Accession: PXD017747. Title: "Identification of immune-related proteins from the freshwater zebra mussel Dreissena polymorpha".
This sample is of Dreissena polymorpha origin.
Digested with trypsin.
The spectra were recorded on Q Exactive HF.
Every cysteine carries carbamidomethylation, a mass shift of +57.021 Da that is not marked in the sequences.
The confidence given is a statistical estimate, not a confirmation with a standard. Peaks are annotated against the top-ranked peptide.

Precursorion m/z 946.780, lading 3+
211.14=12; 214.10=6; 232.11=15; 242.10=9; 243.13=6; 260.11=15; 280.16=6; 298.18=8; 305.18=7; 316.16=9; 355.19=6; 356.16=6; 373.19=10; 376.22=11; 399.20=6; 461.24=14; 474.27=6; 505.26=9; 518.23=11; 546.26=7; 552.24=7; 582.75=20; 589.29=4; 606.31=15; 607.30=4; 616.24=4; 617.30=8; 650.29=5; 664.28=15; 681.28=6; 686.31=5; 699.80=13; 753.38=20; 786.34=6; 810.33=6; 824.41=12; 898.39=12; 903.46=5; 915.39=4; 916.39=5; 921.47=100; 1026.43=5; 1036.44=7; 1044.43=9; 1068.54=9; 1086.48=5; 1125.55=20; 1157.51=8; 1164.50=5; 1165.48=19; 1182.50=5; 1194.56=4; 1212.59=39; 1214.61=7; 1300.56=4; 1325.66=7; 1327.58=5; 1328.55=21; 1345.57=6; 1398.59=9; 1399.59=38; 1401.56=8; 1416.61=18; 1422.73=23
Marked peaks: y3 +SAK = 305.18, y4 +A = 376.22, y5 +E = 505.26, y6 +T = 606.31, y7 +F = 753.38, y8 +A = 824.41, y9 +P = 921.47, y9++ = 461.24, y10 +F = 1068.54, y11 +G = 1125.55, y12 +S = 1212.59, y13 +I = 1325.66, y14 +P = 1422.73, b2 +QM = 260.11, b3 +I = 373.19, b10 = 1182.50, b11 +Y = 1345.57, b12 +A = 1416.61, y6-NH3 = 589.29, y9-H2O = 903.46, b2-H2O = 242.10, b3-NH3 = 356.16, b8-H2O = 898.39, b9-NH3 = 1036.44, b9-H2O++ = 518.23, b10-H2O = 1164.50, b10-NH3 = 1165.48, b10-H2O++ = 582.75, b11-NH3 = 1328.55, b11-H2O++ = 664.28, b12-H2O = 1398.59, b12-NH3 = 1399.59, b12-H2O++ = 699.80, a2 = 232.11, int PI = 211.14, int IE = 243.13, int PIS-H2O = 280.16, int PIS = 298.18, int FPA = 316.16, int PAFTEA = 617.30
Proposed peptide: QMIEEGLDHEYAPISGFPAFTEASAK
Est. probability: 99%
Chemical formula: C127H188N30O42S | Matched intensity: 81% | Backbone bonds with an ion: 16 of 25 | Measured neutral mass: 2837.318 Da | Order not fixed by the main ion series: Q1-M2, E4-E10, S24-K26